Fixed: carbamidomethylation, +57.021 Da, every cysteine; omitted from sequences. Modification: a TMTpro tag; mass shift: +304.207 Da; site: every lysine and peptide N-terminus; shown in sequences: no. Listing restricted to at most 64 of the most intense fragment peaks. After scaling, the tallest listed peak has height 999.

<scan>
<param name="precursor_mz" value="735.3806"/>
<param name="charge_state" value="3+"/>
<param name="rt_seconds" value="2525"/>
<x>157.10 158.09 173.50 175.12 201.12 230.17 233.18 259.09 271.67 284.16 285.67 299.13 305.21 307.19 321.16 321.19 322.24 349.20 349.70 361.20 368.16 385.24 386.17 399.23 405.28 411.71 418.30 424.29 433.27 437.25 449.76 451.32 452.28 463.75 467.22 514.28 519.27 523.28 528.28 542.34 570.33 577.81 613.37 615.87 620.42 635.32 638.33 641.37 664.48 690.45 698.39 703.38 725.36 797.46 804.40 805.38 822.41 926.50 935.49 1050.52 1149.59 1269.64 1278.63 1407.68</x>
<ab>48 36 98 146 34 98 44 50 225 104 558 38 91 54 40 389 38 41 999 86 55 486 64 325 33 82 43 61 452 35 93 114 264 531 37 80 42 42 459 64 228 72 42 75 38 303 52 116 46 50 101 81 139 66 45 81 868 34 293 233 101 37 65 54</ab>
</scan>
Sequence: QHAGVEEVDIPSNSVYR
Certainty: 0.99
Molecular formula: C89[13C]7H151N25[15N]2O32; Matched intensity: 76%; Bonds covered: 14 of 16; Protein: E3 ubiquitin ligase Rnf157 (Rnf157, M0R5D6); Position in protein: 8-24; Protein's organism: Rattus norvegicus; Measured neutral mass: 2203.120 Da; Residues whose order the peaks leave open: N13-S14, V15-Y16
Peak assignments: {"349.70": "b(4)++", "822.41": "y(7)+", "285.67": "b(2)++", "463.75": "b(6)++", "528.28": "b(7)++", "433.27": "b(1)+", "321.19": "b(3)++", "399.23": "b(5)++", "635.32": "b(9)++", "935.49": "y(8)+", "1050.52": "y(9)+", "570.33": "b(2)+", "175.12": "y(1)+", "725.36": "y(6)+", "641.37": "b(3)+", "698.39": "b(4)+", "1149.59": "y(10)+", "305.21": "whole tag", "411.71": "y(7)++", "805.38": "y(7)-NH3+", "577.81": "b(8)++", "797.46": "b(5)+", "1278.63": "y(11)+", "542.34": "a(2)+", "386.17": "internal PSNS", "1407.68": "y(12)+", "638.33": "y(5)+", "259.09": "internal EE", "157.10": "internal GV", "804.40": "y(7)-H2O+", "519.27": "b(7)-H2O++", "613.37": "a(3)+", "321.16": "y(2)-NH3+", "299.13": "internal PSN", "1269.64": "b(9)+", "158.09": "y(1)-NH3+", "437.25": "y(3)+", "926.50": "b(6)+", "405.28": "a(1)+"}

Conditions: Sample from Rattus norvegicus. Sample conditions: material: whole brain. Peptides were generated by digestion with trypsin. How were the spectra acquired? On Orbitrap Fusion, using HCD.